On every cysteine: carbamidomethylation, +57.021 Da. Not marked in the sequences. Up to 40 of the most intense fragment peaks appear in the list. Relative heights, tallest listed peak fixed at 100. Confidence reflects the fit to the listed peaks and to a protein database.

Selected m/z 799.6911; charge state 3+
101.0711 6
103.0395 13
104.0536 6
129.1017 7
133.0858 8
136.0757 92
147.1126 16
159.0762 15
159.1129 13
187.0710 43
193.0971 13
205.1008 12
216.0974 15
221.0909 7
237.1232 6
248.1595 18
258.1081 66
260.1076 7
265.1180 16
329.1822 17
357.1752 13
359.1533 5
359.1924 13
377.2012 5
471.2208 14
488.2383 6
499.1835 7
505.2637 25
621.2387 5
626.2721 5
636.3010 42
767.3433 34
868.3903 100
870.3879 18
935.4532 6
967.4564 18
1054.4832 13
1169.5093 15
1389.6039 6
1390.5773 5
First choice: GEAVNTATTYGYDSVTMMQETK 0.99
PTMs: none
Molecular formula: C100H157N25O39S2
Precursor mass error: +0.1 ppm
Share of listed intensity explained: 89%
Backbone bonds with an ion: 15 of 21
Annotation:
101.0711  Q immonium
104.0536  M immonium
129.1017  y1-H2O
136.0757  Y immonium
147.1126  y1
159.0762  a2
187.0710  b2
193.0971  int YG-CO
216.0974  int NT
221.0909  int YG
237.1232  int TY-CO
248.1595  y2
258.1081  b3
260.1076  int MQ
265.1180  int TY
329.1822  a4
357.1752  b4
359.1533  int QET
359.1924  y3-H2O
377.2012  y3
471.2208  b5
488.2383  y4-NH3
499.1835  int YGYD
505.2637  y4
626.2721  b7-NH3
636.3010  y5
767.3433  y6
868.3903  y7
967.4564  y8
1054.4832  y9
1169.5093  y10
1389.6039  y12

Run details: Digest: trypsin. The spectra come from Q Exactive HF, and fragmentation was by HCD.